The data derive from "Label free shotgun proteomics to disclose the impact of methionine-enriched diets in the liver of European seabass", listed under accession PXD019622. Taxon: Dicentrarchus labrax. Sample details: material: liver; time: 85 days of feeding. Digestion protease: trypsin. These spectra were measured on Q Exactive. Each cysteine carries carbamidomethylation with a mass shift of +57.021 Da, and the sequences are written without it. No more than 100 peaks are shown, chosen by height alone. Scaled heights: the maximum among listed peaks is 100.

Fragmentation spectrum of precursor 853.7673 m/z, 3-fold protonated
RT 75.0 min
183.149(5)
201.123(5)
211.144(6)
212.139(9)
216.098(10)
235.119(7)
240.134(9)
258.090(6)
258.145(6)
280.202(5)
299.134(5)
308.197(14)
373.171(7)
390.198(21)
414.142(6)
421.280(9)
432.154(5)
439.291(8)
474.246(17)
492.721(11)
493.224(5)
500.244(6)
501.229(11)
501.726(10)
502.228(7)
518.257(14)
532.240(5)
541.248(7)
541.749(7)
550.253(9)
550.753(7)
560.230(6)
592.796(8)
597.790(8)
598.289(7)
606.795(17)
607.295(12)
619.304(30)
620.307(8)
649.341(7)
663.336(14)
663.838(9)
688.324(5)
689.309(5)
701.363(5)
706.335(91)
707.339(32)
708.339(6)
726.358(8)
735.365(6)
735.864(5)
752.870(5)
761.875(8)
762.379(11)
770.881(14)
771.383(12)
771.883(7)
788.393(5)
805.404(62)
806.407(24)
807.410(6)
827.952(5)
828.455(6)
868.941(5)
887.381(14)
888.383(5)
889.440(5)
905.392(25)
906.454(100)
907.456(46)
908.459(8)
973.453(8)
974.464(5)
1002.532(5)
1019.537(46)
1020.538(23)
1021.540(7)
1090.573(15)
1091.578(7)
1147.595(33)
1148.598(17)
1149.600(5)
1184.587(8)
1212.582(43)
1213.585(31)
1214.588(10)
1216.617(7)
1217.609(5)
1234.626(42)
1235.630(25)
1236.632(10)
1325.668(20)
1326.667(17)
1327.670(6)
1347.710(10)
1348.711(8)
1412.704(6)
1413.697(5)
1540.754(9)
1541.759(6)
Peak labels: -
Best match: no peptide assigned